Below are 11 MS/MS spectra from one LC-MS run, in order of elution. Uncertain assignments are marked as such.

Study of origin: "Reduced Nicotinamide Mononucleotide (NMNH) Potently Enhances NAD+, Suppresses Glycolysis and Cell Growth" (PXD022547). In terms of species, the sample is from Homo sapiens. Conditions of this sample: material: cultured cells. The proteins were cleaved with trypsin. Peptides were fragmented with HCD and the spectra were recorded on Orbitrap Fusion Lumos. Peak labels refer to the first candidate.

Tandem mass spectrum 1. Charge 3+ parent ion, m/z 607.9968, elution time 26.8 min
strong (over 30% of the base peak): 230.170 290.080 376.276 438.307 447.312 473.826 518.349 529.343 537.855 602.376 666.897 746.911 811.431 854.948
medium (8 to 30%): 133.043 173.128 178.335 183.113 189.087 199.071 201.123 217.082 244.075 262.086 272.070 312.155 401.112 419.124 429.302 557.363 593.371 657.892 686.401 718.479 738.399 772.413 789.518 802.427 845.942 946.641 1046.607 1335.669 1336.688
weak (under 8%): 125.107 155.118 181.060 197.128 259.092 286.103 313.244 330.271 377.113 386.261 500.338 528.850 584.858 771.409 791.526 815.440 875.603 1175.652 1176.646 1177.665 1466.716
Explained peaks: 376.276 [y1] | 447.312 [y2] | 518.349 [y3] | 875.603 [y4] | 438.307 [y4²⁺] | 946.641 [y5] | 473.826 [y5²⁺] | 537.855 [y6²⁺] | 602.376 [y7²⁺] | 666.897 [y8²⁺] | 746.911 [y9²⁺] | 811.431 [y10²⁺] | 854.948 [y11²⁺] | 201.123 [b2] | 429.302 [y2-H2O] | 500.338 [y3-H2O] | 529.343 [y6-NH3²⁺] | 593.371 [y7-H2O²⁺] | 657.892 [y8-H2O²⁺] | 738.399 [y9-NH3²⁺] | 802.427 [y10-H2O²⁺] | 845.942 [y11-H2O²⁺] | 183.113 [b2-H2O] | 312.155 [b3-H2O] | 173.128 [a2] | 189.087 [int. SE-CO] | 199.071 [int. SE-H2O] | 217.082 [int. SE] | 259.092 [int. EE] | 262.086 [int. EC(+57.02)-CO] | 272.070 [int. EC(+57.02)-H2O] | 290.080 [int. EC(+57.02)] | 377.113 [int. SEC(+57.02)] | 401.112 [int. EC(+57.02)E-H2O] | 419.124 [int. EC(+57.02)E] | 557.363 [int. QAK(+229.16)] | 686.401 [int. EQAK(+229.16)] | 133.043 [Imm-C(cam)] | 230.170 [tag ion]
Plausible peptides:
#1 LSEC(+57.02)EEQAK(+229.16)AAK(+229.16) - firm
Modifications: carbamidomethylation on C4, a TMT 6/10/11-plex tag on K9 and a TMT 6/10/11-plex tag on K12 | Organism: Homo sapiens | Residues whose order the peaks leave open: none

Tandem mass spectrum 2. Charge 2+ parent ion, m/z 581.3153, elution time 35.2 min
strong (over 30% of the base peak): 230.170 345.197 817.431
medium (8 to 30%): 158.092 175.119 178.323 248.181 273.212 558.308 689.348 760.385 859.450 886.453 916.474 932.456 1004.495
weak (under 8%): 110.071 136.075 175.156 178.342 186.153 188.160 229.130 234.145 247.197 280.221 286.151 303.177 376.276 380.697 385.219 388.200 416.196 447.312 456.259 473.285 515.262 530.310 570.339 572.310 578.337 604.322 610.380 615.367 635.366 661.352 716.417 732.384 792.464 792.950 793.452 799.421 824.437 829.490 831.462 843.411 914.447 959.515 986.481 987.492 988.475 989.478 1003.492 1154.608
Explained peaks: 175.119 [y1] | 303.177 [y3] | 473.285 [y5] | 604.322 [y6] | 817.431 [y9] | 345.197 [b1] | 558.308 [b4] | 689.348 [b5] | 760.385 [b6] | 859.450 [b7] | 916.474 [b8] | 158.092 [y1-NH3] | 229.130 [y2-NH3] | 286.151 [y3-NH3] | 385.219 [y4-NH3] | 456.259 [y5-NH3] | 530.310 [a4] | 661.352 [a5] | 831.462 [a7] | 572.310 [precursor-H2O²⁺] | 230.170 [tag ion]
Plausible peptides:
#1 (+229.16)-N(+0.98)GGVMAVGAR - firm
Modifications: a TMT 6/10/11-plex tag on the N-terminus and deamidation on N1 | Organism: Homo sapiens | Residues whose order the peaks leave open: G2-V4

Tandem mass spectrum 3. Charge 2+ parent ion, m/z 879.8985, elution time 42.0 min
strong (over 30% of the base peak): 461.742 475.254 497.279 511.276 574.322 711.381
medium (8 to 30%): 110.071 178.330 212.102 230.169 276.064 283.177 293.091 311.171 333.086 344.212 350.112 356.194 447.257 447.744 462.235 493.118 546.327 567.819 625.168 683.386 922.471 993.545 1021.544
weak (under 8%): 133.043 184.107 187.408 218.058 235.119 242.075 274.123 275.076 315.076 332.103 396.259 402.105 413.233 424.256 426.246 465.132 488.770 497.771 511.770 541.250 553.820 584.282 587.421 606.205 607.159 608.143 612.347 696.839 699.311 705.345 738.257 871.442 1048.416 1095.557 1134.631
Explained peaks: 293.091 [y2] | 350.112 [y3] | 625.168 [y5] | 738.257 [y6] | 1048.416 [y9] | 344.212 [b1] | 475.254 [b2] | 574.322 [b3] | 711.381 [b4] | 922.471 [b6] | 461.742 [b6²⁺] | 1021.544 [b7] | 511.276 [b7²⁺] | 1134.631 [b8] | 567.819 [b8²⁺] | 705.345 [b10²⁺] | 276.064 [y2-NH3] | 332.103 [y3-H2O] | 333.086 [y3-NH3] | 607.159 [y5-H2O] | 608.143 [y5-NH3] | 696.839 [b10-NH3²⁺] | 447.257 [a2] | 546.327 [a3] | 683.386 [a4] | 993.545 [a7] | 184.107 [int. PN-CO] | 212.102 [int. PN] | 218.058 [int. GC(+57.02)] | 235.119 [int. HP] | 274.123 [int. IC(+57.02)] | 311.171 [int. PNV] | 424.256 [int. PNVI] | 493.118 [int. C(+57.02)DGC(+57.02)] | 584.282 [int. PNVIC(+57.02)] | 699.311 [int. PNVIC(+57.02)D] | 110.071 [Imm-H] | 133.043 [Imm-C(cam)] | 230.169 [tag ion]
Plausible peptides:
#1 (+229.16)-NMVHPNVIC(+57.02)DGC(+57.02)N - firm
Modifications: a TMT 6/10/11-plex tag on the N-terminus, carbamidomethylation on C9 and carbamidomethylation on C12 | Organism: Homo sapiens | Specificity: one end was not made by the enzyme | Residues whose order the peaks leave open: P5-N6, C9-D10, C12-N13

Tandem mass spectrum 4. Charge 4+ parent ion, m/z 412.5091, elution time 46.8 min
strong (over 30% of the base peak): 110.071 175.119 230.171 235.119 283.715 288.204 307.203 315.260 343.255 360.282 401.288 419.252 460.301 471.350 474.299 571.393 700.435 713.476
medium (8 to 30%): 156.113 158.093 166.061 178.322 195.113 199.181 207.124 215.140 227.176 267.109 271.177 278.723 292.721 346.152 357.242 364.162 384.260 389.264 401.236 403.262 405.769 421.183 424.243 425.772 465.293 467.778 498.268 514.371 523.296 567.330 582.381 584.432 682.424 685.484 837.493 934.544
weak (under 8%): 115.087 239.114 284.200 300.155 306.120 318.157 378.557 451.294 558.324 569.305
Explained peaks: 175.119 [y1] | 288.204 [y2] | 401.288 [y3] | 514.371 [y4] | 571.393 [y5] | 700.435 [y6] | 837.493 [y7] | 419.252 [y7²⁺] | 934.544 [y8] | 467.778 [y8²⁺] | 471.350 [b2] | 584.432 [b3] | 292.721 [b3²⁺] | 713.476 [b4] | 357.242 [b4²⁺] | 405.769 [b5²⁺] | 474.299 [b6²⁺] | 567.330 [b8²⁺] | 378.557 [b8³⁺] | 158.093 [y1-NH3] | 271.177 [y2-NH3] | 384.260 [y3-NH3] | 682.424 [y6-H2O] | 523.296 [y9-H2O²⁺] | 227.176 [b2-H2O²⁺] | 283.715 [b3-H2O²⁺] | 465.293 [b6-H2O²⁺] | 558.324 [b8-H2O²⁺] | 685.484 [a4] | 207.124 [int. PH-CO] | 235.119 [int. PH] | 239.114 [int. HE-CO] | 267.109 [int. HE] | 300.155 [int. EGL] | 346.152 [int. EPH-H2O] | 364.162 [int. EPH] | 421.183 [int. PHEG] | 110.071 [Imm-H] | 230.171 [tag ion]
Plausible peptides:
#1 LK(+229.16)LEPHEGLLLR - firm
Modifications: a TMT 6/10/11-plex tag on K2 | Organism: Homo sapiens | Residues whose order the peaks leave open: L1-K2

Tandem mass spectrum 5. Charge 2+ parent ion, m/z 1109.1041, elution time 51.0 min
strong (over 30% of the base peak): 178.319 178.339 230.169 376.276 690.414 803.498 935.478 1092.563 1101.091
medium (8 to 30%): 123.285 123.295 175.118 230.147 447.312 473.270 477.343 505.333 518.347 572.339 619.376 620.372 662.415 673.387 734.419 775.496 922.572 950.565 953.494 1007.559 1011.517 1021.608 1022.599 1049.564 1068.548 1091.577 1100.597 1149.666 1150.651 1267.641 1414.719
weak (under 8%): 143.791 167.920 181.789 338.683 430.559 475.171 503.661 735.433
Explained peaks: 376.276 [y1] | 447.312 [y2] | 518.347 [y3] | 734.419 [y5] | 1011.517 [y7] | 1068.548 [y8] | 1267.641 [y10] | 1414.719 [y11] | 505.333 [b2] | 619.376 [b3] | 690.414 [b4] | 803.498 [b5] | 950.565 [b6] | 1021.608 [b7] | 1149.666 [b8] | 673.387 [b4-NH3] | 477.343 [a2] | 662.415 [a4] | 775.496 [a5] | 922.572 [a6] | 1100.597 [precursor-NH3²⁺] | 230.169 [tag ion] | 1101.091 [precursor-NH3²⁺ iso1]
Plausible peptides:
#1 K(+229.16)FNALFAQGNYSEAAK(+229.16) - good
#2 (+229.16)-KFNALFAQGNYSEAAK(+229.16) - speculative
Too few site-determining ions to place the modification firmly.
Modifications: a TMT 6/10/11-plex tag on K1 and a TMT 6/10/11-plex tag on K16 | Organism: Homo sapiens | Residues whose order the peaks leave open: K1-F2, N10-Y11, S12-E13

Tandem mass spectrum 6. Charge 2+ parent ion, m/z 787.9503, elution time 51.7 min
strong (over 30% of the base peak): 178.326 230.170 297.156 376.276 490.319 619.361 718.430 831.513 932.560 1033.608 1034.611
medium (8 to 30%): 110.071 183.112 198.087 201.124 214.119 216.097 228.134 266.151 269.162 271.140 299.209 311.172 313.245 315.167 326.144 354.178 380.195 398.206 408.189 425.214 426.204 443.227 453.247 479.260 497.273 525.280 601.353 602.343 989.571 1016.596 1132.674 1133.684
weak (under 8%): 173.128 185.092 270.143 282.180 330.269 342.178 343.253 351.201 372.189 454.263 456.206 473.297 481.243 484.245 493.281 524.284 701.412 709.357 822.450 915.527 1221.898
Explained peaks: 376.276 [y1] | 490.319 [y2] | 619.361 [y3] | 718.430 [y4] | 831.513 [y5] | 932.560 [y6] | 1033.608 [y7] | 1132.674 [y8] | 228.134 [b3] | 342.178 [b4] | 443.227 [b5] | 601.353 [y3-H2O] | 915.527 [y6-NH3] | 425.214 [b5-H2O] | 524.284 [b6-H2O] | 173.128 [int. TV-CO] | 183.112 [int. TV-H2O] | 198.087 [int. NT-H2O] | 201.124 [int. TV] | 214.119 [int. VN] | 216.097 [int. NT] | 271.140 [int. GVN] | 297.156 [int. VNT-H2O] | 315.167 [int. VNT] | 372.189 [int. GVNT] | 230.170 [tag ion] | 1034.611 [y7 iso1]
Plausible peptides:
#1 AGVNTVTTLVENK(+229.16) - firm
Modifications: a TMT 6/10/11-plex tag on K13 | Organism: Homo sapiens | Residues whose order the peaks leave open: A1-V3

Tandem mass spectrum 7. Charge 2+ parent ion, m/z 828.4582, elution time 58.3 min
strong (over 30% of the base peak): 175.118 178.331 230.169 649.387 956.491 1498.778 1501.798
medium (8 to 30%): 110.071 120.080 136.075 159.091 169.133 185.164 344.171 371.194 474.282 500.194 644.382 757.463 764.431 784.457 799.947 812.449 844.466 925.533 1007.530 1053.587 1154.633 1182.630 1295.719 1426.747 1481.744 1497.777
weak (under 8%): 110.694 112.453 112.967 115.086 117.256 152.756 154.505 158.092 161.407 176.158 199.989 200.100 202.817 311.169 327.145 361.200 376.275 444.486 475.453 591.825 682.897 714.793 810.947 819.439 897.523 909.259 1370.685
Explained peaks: 175.118 [y1] | 361.200 [y2] | 474.282 [y3] | 844.466 [y6] | 1007.530 [y7] | 682.897 [y8²⁺] | 764.431 [y9²⁺] | 799.947 [y10²⁺] | 649.387 [b4] | 812.449 [b5] | 925.533 [b6] | 1053.587 [b7] | 1182.630 [b8] | 591.825 [b8²⁺] | 1295.719 [b9] | 158.092 [y1-NH3] | 344.171 [y2-NH3] | 784.457 [a5] | 1154.633 [a8] | 371.194 [int. IQE] | 136.075 [Imm-Y] | 159.091 [Imm-W] | 230.169 [tag ion]
Plausible peptides:
#1 GAYK(+229.16)YIQELWR - firm
Modifications: a TMT 6/10/11-plex tag on K4 | Organism: Homo sapiens | Residues whose order the peaks leave open: none

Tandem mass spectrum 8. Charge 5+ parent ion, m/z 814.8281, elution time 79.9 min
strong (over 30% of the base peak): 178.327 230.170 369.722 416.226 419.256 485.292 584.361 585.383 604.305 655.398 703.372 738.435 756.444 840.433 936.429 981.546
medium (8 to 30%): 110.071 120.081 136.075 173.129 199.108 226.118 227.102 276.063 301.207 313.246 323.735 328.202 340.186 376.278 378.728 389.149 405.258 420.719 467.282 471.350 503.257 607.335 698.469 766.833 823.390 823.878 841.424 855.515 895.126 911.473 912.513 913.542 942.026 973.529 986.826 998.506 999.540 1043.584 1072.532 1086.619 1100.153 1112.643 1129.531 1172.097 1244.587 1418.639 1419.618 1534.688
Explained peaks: 416.226 [y4] | 503.257 [y5] | 604.305 [y6] | 703.372 [y7] | 840.433 [y8] | 420.719 [y8²⁺] | 911.473 [y9] | 998.506 [y10] | 1129.531 [y11] | 1244.587 [y12] | 1418.639 [y14] | 766.833 [y15²⁺] | 823.390 [y16²⁺] | 936.429 [y18²⁺] | 301.207 [b1] | 485.292 [b3] | 584.361 [b4] | 655.398 [b5] | 756.444 [b6] | 855.515 [b7] | 1112.643 [b10] | 467.282 [b3-H2O] | 738.435 [b6-H2O] | 981.546 [b9-H2O] | 199.108 [int. PE-CO] | 227.102 [int. PE] | 276.063 [int. C(+57.02)D] | 340.186 [int. IPE] | 389.149 [int. IC(+57.02)D] | 471.350 [int. LK(+229.16)] | 110.071 [Imm-H] | 230.170 [tag ion]
Plausible peptides:
#1 (+229.16)-APSVATVGSIC(+57.02)DLNLK(+229.16)IPEINSSDMSAHVTSPSGR at M+1 - good
Modifications: a TMT 6/10/11-plex tag on the N-terminus, carbamidomethylation on C11 and a TMT 6/10/11-plex tag on K16 | Organism: Homo sapiens | Residues whose order the peaks leave open: P2-S3, G8-I10, C11-I17, P18-E19, P32-R35

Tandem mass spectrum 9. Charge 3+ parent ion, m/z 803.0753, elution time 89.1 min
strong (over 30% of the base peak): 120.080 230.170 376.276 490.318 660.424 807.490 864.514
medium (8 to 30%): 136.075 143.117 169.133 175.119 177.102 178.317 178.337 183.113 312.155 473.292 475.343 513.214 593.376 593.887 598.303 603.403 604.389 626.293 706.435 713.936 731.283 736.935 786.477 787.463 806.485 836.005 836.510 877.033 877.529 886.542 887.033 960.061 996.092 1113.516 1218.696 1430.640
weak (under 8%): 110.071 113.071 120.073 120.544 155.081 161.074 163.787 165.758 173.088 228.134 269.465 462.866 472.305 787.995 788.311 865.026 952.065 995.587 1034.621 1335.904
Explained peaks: 376.276 [y1] | 490.318 [y2] | 603.403 [y3] | 660.424 [y4] | 807.490 [y5] | 864.514 [y6] | 1034.621 [y8] | 228.134 [b3] | 1113.516 [b13] | 472.305 [y2-H2O] | 473.292 [y2-NH3] | 513.214 [b6-NH3] | 626.293 [b7-NH3] | 143.117 [a2] | 155.081 [int. GP] | 120.080 [Imm-F] | 230.170 [tag ion]
Plausible peptides:
#1 GIGMGNIGPAGMGMEGIGFGINK(+229.16) - good
Modifications: a TMT 6/10/11-plex tag on K23 | Organism: Homo sapiens | Residues whose order the peaks leave open: G1-G3, M4-G13, M14-E15, G16-I17

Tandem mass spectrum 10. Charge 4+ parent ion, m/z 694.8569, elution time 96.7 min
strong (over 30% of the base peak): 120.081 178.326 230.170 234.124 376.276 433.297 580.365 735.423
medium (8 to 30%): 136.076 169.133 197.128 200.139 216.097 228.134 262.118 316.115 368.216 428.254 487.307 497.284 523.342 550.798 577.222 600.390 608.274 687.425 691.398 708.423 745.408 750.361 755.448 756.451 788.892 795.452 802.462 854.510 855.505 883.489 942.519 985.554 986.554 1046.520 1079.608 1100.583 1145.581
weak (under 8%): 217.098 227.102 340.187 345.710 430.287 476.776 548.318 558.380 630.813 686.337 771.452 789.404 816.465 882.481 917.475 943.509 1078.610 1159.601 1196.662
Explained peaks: 376.276 [y1] | 433.297 [y2] | 580.365 [y3] | 708.423 [y4] | 795.452 [y5] | 942.519 [y6] | 771.452 [y9²⁺] | 1100.583 [y15²⁺] | 262.118 [b2] | 577.222 [b5] | 691.398 [y4-NH3] | 234.124 [a2] | 216.097 [int. SQ] | 316.115 [int. GEE] | 487.307 [int. K(+229.16)E] | 558.380 [int. SLK(+229.16)] | 600.390 [int. LK(+229.16)E] | 687.425 [int. ESLK(+229.16)] | 120.081 [Imm-F] | 230.170 [tag ion]
Plausible peptides:
#1 NFGEEVDDESLK(+229.16)ELFSQFGK(+229.16) - good
Modifications: a TMT 6/10/11-plex tag on K12 and a TMT 6/10/11-plex tag on K20 | Organism: Homo sapiens | Residues whose order the peaks leave open: N1-F2, G3-E5, V6-L11, K12-L14

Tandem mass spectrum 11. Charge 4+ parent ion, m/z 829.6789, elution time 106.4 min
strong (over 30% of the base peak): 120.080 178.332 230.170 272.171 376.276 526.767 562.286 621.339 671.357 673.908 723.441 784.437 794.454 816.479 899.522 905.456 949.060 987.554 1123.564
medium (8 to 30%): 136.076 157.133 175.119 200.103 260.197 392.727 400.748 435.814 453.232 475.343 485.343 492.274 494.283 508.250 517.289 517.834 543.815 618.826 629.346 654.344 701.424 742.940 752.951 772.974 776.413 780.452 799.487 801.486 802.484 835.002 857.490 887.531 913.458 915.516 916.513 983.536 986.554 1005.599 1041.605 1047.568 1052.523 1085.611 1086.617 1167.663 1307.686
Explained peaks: 175.119 [y1] | 272.171 [y2] | 913.458 [y9] | 517.289 [b3] | 671.357 [b5] | 784.437 [b6] | 983.536 [b8] | 136.076 [Imm-Y] | 230.170 [tag ion]
Plausible peptides:
#1 (+229.16)-ASEPGLAQLLVDQIYEN(+0.98)AM(+15.99)IAAGLVDDPR - tentative
#2 (+229.16)-ASEPGLAQLLVDQ(+0.98)IYENAM(+15.99)IAAGLVDDPR - speculative